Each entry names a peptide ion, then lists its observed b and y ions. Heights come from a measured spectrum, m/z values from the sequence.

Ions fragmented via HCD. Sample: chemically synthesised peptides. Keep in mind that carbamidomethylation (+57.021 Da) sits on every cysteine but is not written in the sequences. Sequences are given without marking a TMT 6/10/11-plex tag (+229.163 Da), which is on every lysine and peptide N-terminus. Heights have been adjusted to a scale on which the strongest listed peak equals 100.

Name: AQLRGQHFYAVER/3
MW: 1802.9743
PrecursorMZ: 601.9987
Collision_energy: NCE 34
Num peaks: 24
175.119 100 y1
301.207 4 b1
304.162 3 y2
349.729 15 b4 2+
378.240 5 b5 2+
403.230 5 y3
429.266 12 b2
442.269 7 b6 2+
461.233 10 y7 2+
474.267 12 y4
510.799 30 b7 2+
542.350 6 b3
553.773 6 y9 2+
584.333 35 b8 2+
637.330 26 y5
665.865 35 b9 2+
688.365 6 y11 2+
701.383 53 b10 2+
750.917 29 b11 2+
752.394 7 y12 2+
784.399 21 y6
815.439 51 b12 2+
921.458 9 y7
1106.538 8 y9

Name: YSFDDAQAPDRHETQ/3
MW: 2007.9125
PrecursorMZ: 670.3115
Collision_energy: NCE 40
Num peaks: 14
147.076 23 y1
248.124 7 y2
393.234 15 b1
441.707 6 y7 2+
480.266 25 b2
514.226 3 y4
627.334 21 b3
742.361 30 b4
748.354 6 b11 2+
857.388 100 b5
882.406 40 y7
928.425 27 b6
953.444 15 y8
1056.484 6 b7

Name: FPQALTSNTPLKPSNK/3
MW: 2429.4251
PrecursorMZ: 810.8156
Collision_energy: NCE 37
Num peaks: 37
337.705 1 y4 2+
376.276 35 y1
377.239 62 b1
474.291 3 b2
490.319 8 y2
516.334 11 y5 2+
572.876 1 y6 2+
577.351 6 y3
602.350 13 b3
621.403 33 y7 2+
671.927 6 y8 2+
673.387 25 b4
674.403 100 y4
728.948 3 y9 2+
772.464 8 y10 2+
786.471 15 b5
822.988 9 y11 2+
879.022 15 b12 2+
879.530 16 y12 2+
887.519 7 b6
915.048 7 y13 2+
927.548 1 b13 2+
971.064 2 b14 2+
974.551 4 b7
979.078 1 y14 2+
1027.604 20 y15 2+
1028.086 16 b15 2+
1031.661 7 y5
1088.594 7 b8
1144.745 2 y6
1189.641 7 b9
1241.798 15 y7
1342.846 2 y8
1399.778 3 b11
1456.889 1 y9
1543.921 2 y10
1644.969 2 y11

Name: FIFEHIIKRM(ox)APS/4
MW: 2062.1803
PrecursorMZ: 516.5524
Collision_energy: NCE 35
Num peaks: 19
203.103 29 y2
274.140 3 y3
377.239 34 b1
433.259 22 y9 3+
452.250 70 b5 2+
467.771 4 y6 2+
490.323 100 b2
496.311 36 b8 3+
508.792 12 b6 2+
524.313 49 y7 2+
548.345 10 b9 3+
580.855 60 y8 2+
621.036 5 b11 3+
637.391 58 b3
649.384 30 y9 2+
713.906 10 y10 2+
766.434 86 b4
787.440 3 y11 2+
903.493 5 b5

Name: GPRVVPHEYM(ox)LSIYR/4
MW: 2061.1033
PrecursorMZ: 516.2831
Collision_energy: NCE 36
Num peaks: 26
175.119 30 y1
270.676 10 b3 2+
287.192 3 b1
320.211 6 b4 2+
324.870 39 b7 3+
338.182 15 y2
367.884 66 b8 3+
369.745 38 b5 2+
418.271 58 b6 2+
422.238 27 b9 3+
451.266 20 y3
471.250 22 b10 3+
486.801 100 b7 2+
537.955 1 b12 3+
538.298 72 y4
551.322 70 b8 2+
632.854 22 b9 2+
651.382 59 y5
706.371 8 b10 2+
738.482 7 b5
798.418 12 y6
806.429 1 b12 2+
835.535 3 b6
961.481 6 y7
1090.524 2 y8
1101.637 1 b8

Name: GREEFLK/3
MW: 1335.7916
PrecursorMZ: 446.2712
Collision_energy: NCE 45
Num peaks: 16
222.150 29 b2 2+
286.671 9 b3 2+
287.192 22 b1
351.193 36 b4 2+
376.276 100 y1
424.727 8 b5 2+
443.293 3 b2
481.269 2 b6 2+
489.360 46 y2
572.335 4 b3
636.428 16 y3
701.378 9 b4
765.471 4 y4
848.446 4 b5
894.513 4 y5
961.530 3 b6

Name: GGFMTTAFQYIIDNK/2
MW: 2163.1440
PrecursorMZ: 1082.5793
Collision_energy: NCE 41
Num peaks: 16
287.192 15 b1
344.213 28 b2
376.276 69 y1
490.319 100 y2
491.282 59 b3
605.346 40 y3
622.322 58 b4
718.430 31 y4
723.370 43 b5
824.417 50 b6
831.514 16 y5
895.455 58 b7
994.577 9 y6
1042.523 32 b8
1170.582 25 b9
1333.645 10 b10

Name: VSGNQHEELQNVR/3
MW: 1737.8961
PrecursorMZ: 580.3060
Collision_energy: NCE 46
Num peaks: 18
175.119 59 y1
274.187 13 y2
329.239 55 b1
388.230 10 y3
416.271 41 b2
426.730 12 b6 2+
473.292 63 b3
491.251 15 b7 2+
512.762 2 y8 2+
516.289 15 y4
555.773 12 b8 2+
587.335 100 b4
629.373 33 y5
715.394 61 b5
758.416 34 y6
852.453 3 b6
887.458 39 y7
1024.517 10 y8

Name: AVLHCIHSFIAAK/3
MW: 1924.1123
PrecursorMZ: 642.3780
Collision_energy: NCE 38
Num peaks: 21
301.207 14 b1
325.713 33 b4 2+
376.276 77 y1
400.276 33 b2
405.728 85 b5 2+
447.313 53 y2
462.270 18 b6 2+
501.800 10 y7 2+
513.360 63 b3
518.350 100 y3
530.800 33 b7 2+
574.316 28 b8 2+
631.434 51 y4
647.850 14 b9 2+
650.419 49 b4
704.392 5 b10 2+
778.502 37 y5
810.449 37 b5
865.534 52 y6
923.533 25 b6
1002.593 17 y7

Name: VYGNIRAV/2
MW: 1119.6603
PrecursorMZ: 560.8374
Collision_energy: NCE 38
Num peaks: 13
118.086 9 y1
189.123 18 y2
329.239 56 b1
345.224 8 y3
458.309 5 y4
466.779 79 b6 2+
492.302 25 b2
502.298 11 b7 2+
549.323 23 b3
629.373 18 y6
663.366 100 b4
776.450 27 b5
792.436 63 y7